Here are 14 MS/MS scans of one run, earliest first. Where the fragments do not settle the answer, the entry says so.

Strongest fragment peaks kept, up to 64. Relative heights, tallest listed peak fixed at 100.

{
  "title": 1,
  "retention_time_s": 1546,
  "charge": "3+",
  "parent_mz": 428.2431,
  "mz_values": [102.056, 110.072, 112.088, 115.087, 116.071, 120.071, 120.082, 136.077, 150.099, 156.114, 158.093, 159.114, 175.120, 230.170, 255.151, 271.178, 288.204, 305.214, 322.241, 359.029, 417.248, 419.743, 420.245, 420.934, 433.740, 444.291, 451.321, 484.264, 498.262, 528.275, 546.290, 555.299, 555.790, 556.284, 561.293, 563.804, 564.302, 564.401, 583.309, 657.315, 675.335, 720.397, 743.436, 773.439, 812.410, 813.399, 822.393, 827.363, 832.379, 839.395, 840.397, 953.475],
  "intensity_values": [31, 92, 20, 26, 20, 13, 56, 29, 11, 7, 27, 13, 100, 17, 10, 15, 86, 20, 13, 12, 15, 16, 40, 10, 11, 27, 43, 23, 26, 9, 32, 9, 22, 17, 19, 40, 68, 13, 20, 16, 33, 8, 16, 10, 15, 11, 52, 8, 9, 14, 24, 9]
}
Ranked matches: {"[TMTpro]-RFEEELR": "98%"}
Calculated mass: 1281.7002 Da
Organism: Mus musculus
Order not shown by the fragments: R1-F2
Ions assigned:
175.120,y1
288.204,y2
417.248,y3
546.290,y4
675.335,y5
433.740,b4++
498.262,b5++
158.093,y1-NH3
271.178,y2-NH3
528.275,y4-H2O
720.397,b3-NH3
102.056,immonium E
112.088,immonium R-NH3
120.082,immonium F
305.214,whole tag

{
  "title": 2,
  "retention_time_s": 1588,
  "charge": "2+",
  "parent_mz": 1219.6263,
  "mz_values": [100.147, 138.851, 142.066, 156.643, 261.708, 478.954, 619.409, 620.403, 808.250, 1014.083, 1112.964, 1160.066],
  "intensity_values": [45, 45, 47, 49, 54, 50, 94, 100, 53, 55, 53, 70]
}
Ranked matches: not identified

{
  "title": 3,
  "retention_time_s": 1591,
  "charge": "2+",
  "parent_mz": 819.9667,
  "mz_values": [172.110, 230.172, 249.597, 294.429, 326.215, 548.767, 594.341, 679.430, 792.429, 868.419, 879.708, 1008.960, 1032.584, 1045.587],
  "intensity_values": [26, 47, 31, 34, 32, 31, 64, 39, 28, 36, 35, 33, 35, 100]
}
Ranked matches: no peptide assigned

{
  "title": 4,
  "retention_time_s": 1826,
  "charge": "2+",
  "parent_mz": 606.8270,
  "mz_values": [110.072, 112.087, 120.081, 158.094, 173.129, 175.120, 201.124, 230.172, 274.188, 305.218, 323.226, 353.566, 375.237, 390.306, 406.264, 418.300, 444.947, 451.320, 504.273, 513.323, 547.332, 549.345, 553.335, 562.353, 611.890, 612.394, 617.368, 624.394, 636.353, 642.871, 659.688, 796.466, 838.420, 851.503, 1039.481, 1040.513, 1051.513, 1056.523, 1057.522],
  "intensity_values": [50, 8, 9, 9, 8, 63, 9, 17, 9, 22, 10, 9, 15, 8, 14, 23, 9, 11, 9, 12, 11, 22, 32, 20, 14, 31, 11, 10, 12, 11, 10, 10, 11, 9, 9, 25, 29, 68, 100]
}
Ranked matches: {"[TMTpro]-LMC[Carbamidomethyl]ETVR": "90%"}
Calculated mass: 1211.6327 Da
Organism: Mus musculus
Order not shown by the fragments: none
Ions assigned:
175.120,y1
274.188,y2
375.237,y3
504.273,y4
418.300,b1
549.345,b2
838.420,b4
158.094,y1-NH3
390.306,a1
112.087,immonium R-NH3
305.218,whole tag

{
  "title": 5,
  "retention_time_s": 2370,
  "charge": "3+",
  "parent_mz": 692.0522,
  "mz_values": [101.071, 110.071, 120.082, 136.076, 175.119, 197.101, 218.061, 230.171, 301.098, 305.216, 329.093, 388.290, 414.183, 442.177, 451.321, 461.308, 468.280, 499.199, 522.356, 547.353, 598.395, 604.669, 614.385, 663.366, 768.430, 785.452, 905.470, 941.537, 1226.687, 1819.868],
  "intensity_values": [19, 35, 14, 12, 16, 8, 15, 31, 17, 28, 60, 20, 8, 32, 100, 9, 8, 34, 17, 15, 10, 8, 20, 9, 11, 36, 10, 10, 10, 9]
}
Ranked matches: no peptide assigned

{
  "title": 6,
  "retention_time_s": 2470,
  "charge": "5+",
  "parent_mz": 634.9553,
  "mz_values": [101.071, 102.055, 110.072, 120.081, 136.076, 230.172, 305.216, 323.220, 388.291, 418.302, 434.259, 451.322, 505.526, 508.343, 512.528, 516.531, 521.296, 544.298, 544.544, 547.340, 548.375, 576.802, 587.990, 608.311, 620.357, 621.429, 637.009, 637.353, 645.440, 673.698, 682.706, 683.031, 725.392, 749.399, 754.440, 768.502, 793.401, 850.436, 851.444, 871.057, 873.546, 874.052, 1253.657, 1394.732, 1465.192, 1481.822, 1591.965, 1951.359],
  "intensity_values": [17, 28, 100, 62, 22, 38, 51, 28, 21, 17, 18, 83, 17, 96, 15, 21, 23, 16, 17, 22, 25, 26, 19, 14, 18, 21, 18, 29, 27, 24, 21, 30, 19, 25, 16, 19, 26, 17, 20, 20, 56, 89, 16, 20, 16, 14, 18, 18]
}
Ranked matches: no reliable match

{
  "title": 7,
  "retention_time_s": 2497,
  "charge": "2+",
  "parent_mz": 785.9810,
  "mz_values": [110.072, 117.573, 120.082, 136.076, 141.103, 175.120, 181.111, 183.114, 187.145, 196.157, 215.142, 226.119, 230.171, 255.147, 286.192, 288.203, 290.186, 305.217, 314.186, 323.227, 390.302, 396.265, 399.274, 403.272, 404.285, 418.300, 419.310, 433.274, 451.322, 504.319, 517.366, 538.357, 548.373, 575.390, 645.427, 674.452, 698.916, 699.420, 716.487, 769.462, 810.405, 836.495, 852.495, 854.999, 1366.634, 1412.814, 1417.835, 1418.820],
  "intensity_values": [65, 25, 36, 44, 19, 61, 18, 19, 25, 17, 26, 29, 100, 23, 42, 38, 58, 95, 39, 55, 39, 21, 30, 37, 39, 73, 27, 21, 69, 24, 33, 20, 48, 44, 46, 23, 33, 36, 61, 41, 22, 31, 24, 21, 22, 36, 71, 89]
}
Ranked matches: unidentified

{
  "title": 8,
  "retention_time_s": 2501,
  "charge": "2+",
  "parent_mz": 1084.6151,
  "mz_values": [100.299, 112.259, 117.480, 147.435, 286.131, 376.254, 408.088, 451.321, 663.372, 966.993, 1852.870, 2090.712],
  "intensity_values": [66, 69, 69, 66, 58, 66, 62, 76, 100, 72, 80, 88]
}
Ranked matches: unidentified

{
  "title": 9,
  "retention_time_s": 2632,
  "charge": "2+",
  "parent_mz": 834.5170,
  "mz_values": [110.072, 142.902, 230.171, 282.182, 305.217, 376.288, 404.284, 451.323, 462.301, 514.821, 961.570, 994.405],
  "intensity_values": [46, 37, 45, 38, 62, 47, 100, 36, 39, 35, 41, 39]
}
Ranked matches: none found

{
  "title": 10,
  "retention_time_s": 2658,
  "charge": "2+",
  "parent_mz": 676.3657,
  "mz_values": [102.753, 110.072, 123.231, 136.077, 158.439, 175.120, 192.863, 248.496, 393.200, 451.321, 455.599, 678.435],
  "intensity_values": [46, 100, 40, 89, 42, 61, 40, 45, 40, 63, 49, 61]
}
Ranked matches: no confident match

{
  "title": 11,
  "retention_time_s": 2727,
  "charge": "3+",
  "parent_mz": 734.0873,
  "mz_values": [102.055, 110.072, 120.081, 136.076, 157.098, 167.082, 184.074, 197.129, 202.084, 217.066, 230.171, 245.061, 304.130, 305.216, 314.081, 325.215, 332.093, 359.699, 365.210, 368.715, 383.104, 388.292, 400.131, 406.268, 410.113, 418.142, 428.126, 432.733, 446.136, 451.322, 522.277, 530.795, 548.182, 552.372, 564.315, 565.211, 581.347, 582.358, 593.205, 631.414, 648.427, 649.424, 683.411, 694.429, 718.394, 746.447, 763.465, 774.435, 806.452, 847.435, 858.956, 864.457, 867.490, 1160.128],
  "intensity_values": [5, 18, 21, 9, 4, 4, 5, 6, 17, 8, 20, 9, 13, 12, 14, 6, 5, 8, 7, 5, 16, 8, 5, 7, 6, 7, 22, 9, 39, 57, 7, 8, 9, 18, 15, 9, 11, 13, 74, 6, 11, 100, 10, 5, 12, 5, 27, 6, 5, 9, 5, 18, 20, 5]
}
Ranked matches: unassigned

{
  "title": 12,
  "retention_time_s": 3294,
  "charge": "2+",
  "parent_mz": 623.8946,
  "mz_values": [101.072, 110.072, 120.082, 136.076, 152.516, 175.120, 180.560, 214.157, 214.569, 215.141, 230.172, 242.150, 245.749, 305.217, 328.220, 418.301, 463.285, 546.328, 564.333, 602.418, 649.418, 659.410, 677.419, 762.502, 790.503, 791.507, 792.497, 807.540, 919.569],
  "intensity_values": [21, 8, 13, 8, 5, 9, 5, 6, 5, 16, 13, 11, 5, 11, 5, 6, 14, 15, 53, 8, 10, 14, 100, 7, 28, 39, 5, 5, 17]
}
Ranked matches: no confident match

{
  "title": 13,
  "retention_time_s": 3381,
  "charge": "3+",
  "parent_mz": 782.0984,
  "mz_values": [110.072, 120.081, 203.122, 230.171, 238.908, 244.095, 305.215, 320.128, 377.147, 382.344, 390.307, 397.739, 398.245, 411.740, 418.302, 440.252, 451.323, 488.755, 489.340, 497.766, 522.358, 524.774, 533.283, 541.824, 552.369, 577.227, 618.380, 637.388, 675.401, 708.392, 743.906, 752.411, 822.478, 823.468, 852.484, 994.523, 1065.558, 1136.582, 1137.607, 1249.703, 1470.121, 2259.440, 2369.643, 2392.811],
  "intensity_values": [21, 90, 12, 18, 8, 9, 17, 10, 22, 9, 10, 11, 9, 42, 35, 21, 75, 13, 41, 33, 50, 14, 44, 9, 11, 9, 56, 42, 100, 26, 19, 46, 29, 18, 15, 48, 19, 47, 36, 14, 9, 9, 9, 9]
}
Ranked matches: no reliable match

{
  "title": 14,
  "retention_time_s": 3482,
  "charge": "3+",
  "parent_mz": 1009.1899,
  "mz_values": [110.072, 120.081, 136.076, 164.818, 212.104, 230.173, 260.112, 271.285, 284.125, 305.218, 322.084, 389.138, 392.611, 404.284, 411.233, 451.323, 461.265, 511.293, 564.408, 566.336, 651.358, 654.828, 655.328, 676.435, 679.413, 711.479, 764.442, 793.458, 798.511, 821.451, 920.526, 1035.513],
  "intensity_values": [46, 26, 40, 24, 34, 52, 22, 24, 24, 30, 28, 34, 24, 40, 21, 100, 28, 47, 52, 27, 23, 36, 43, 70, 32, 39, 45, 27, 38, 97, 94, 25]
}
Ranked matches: no confident match

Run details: The sample comes from Mus musculus. Sample conditions: material: medial prefrontal cortex. Digestion was done with trypsin. These spectra were measured on Orbitrap Fusion Lumos.